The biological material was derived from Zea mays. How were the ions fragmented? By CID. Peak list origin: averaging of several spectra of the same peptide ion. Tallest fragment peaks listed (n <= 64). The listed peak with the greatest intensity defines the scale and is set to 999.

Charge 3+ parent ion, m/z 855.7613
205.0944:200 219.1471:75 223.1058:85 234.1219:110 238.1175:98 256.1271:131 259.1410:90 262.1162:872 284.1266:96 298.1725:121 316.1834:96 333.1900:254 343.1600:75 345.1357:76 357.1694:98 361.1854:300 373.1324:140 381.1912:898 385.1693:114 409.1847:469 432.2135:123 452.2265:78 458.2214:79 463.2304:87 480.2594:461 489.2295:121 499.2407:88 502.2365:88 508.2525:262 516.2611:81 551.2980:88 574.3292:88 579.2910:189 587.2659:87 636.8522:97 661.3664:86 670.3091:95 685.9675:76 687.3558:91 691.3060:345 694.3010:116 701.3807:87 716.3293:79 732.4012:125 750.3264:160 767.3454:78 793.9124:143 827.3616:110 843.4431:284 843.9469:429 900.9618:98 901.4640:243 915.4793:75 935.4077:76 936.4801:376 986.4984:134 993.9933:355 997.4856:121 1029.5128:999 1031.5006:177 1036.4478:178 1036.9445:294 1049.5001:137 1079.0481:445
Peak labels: 333.1900 is y3, 574.3292 is y5, 661.3664 is y6, 732.4012 is y7, 636.8522 is y12(2+), 793.9124 is y15(2+), 843.4431 is y16(2+), 900.9618 is y17(2+), 936.4801 is y18(2+), 993.9933 is y19(2+), 1029.5128 is y20(2+), 1079.0481 is y21(2+), 205.0944 is b2, 262.1162 is b3, 409.1847 is b4, 508.2525 is b5, 579.2910 is b6, 259.1410 is y2-17, 234.1219 is a3, 381.1912 is a4, 480.2594 is a5, 551.2980 is a6, 343.1600 is int(ADVG), 361.1854 is int(GGFV), 373.1324 is int(ADAD), 843.9469 is y16(2+)+i
ID: FGGFVADADVGEQAARLEASLQGTR
P(correct): 99%
Share of listed intensity explained: 64% | Bond coverage: 14 of 24